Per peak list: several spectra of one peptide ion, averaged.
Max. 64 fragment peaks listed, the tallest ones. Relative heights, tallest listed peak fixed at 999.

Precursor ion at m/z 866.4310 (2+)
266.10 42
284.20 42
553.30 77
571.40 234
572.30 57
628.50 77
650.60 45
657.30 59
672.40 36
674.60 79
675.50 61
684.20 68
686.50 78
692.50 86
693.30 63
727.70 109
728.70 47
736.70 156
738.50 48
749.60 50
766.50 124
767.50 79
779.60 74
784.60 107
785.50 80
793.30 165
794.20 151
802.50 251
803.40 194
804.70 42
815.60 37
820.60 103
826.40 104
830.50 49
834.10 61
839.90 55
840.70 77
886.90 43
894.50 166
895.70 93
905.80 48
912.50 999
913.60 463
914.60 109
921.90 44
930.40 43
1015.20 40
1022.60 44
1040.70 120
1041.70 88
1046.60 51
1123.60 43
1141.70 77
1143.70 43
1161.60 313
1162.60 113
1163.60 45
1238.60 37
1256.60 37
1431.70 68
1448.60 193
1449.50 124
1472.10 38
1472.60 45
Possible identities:
1. FLSENTKPEDSSIHK [99%]
Molecular formula: C75H118N20O27; Calculated monoisotopic mass: 1730.8475 Da; Explained intensity: 65%; Bonds covered: 9 of 14; Species: Schizosaccharomyces pombe; Order not shown by the fragments: F1-L2, S3-E4, S11-I13, H14-K15
Peak annotations: 284.20: y2, 553.30: y5-H2O, 571.40: y5, 572.30: y5 M+1, 628.50: y11++, 686.50: y6, 692.50: b6, 727.70: y13-H2O++, 736.70: y13++, 793.30: y14++ or b14++, 802.50: b7-H2O, 815.60: y7, 820.60: b7, 894.50: y8-H2O, 912.50: y8, 913.60: y8 M+1, 1022.60: y9-H2O, 1040.70: y9, 1041.70: y9 M+1, 1046.60: b9, 1123.60: y10-H2O, 1141.70: y10, 1143.70: b10-H2O, 1161.60: b10, 1162.60: b10 M+1, 1238.60: y11-NH3, 1431.70: b13-NH3, 1448.60: b13, 1449.50: b13 M+1

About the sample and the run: Organism(s): Schizosaccharomyces pombe. Which fragmentation method? CID. Low-resolution MS/MS; allow 0.5 m/z on fragment masses.